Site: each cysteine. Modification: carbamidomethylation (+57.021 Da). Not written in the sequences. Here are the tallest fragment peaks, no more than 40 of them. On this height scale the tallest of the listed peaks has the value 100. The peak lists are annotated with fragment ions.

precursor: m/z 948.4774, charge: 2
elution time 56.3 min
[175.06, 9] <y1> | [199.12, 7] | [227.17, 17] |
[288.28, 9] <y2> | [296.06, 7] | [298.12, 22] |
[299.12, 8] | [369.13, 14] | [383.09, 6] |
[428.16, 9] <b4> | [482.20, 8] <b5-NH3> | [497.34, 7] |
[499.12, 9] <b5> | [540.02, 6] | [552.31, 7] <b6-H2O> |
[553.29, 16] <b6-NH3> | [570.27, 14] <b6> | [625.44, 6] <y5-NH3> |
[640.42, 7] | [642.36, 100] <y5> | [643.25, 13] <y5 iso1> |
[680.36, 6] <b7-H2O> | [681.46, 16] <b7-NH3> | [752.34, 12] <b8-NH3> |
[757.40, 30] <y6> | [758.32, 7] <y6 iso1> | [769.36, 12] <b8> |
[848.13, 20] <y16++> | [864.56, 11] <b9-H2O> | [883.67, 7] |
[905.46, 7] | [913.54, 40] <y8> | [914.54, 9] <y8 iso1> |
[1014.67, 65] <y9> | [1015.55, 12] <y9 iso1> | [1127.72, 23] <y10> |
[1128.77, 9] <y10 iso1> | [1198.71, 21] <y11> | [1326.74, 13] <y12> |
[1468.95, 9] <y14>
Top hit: NSPEAAQAITGVDPQEIR
Assignment confidence: secure, 99%
Modified residues: none
Monoisotopic mass: 1894.9385 Da
Explained intensity: 82%
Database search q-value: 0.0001

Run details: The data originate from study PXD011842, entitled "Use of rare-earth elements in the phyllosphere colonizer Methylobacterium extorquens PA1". Sample source (organism): Methylorubrum extorquens PA1. Sample conditions: strain: PA1; material: bacterial cells; setting: in planta (Arabidopsis thaliana phyllosphere). The proteins underwent trypsin digestion. Measured on Orbitrap Fusion (HCD). Low-resolution MS/MS; allow 0.5 m/z on fragment masses.